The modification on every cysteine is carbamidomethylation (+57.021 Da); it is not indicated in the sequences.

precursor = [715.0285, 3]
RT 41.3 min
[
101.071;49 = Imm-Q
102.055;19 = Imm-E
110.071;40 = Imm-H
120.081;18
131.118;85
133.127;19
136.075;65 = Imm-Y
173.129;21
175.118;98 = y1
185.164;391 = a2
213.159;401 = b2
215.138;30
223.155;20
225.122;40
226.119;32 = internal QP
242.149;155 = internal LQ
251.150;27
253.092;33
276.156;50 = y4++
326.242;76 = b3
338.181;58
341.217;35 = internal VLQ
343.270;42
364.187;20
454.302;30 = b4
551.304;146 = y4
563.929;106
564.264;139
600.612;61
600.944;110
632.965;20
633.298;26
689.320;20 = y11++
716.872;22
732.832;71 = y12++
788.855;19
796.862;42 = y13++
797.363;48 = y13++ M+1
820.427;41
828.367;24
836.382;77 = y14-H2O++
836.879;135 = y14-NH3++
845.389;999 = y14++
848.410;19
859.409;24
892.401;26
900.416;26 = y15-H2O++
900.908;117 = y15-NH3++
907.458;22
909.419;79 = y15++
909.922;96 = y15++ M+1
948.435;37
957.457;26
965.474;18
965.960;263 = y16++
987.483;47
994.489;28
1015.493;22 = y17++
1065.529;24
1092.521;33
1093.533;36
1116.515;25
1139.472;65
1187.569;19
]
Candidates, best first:
  LVLQPQSNMHETVDGYRR, 99%
Modified residues: none; Calculated mass: 2142.0640 Da; Backbone bonds with an ion: 9 of 17; Protein: Exocyst complex component 6 (EXOC6, Q8TAG9); Position in protein: 316-333; Stretches of unproven order: N8-D14, G15-R17

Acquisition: The sample analysed here came from Homo sapiens. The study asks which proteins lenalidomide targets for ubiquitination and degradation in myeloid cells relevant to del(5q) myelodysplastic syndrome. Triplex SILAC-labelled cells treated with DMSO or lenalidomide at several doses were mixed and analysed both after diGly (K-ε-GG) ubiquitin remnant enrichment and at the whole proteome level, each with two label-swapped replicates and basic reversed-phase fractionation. Sample details: extract: whole proteome; method: triplex SILAC (light/medium/heavy), basic reversed-phase fractionation, Q Exactive; silac mix: light lenalidomide 1 uM, medium lenalidomide 10 uM, heavy DMSO; fraction: 08. The peptides come from proteins digested with trypsin. How were the ions fragmented? By HCD.